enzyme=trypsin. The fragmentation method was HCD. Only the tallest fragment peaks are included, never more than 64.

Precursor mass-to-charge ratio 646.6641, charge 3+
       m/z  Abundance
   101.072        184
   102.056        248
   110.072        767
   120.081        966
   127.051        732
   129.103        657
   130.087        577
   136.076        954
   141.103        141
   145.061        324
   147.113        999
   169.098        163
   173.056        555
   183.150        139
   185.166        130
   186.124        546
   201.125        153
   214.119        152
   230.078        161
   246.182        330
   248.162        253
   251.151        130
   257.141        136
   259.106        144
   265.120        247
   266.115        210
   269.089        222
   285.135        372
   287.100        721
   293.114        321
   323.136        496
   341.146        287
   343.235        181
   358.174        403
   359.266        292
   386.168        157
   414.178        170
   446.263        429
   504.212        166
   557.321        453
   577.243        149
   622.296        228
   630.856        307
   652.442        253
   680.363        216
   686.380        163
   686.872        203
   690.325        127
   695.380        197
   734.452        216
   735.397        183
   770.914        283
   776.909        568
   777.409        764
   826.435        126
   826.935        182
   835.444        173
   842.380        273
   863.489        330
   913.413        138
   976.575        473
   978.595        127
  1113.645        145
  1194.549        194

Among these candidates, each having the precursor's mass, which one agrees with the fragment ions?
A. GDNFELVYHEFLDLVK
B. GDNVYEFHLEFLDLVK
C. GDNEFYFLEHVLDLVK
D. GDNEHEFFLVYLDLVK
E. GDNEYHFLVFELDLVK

Answer: B

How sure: very high
Peaks accounted for: 102.056 is imm. E, 110.072 is imm. H, 120.081 is imm. F, 129.103 is y1-H2O, 130.087 is y1-NH3, 136.076 is imm. Y, 145.061 is a2, 147.113 is y1, 173.056 is b2, 186.124 is internal NV-CO, 214.119 is internal NV, 230.078 is internal DN, 246.182 is y2, 251.151 is internal HL, 257.141 is internal FH-CO, 259.106 is a3, 265.120 is internal YE-CO, 269.089 is b3-H2O, 285.135 is internal FH, 287.100 is b3, 293.114 is internal YE, 358.174 is a4, 359.266 is y3, 386.168 is b4, 414.178 is internal EFH, 557.321 is y9²⁺, 577.243 is internal YEFH, 630.856 is y10²⁺, 695.380 is y11²⁺, 734.452 is y6, 776.909 is y12²⁺, 777.409 is y12²⁺ iso1, 826.435 is y13²⁺, 826.935 is y13²⁺ iso1, 863.489 is y7, 976.575 is y8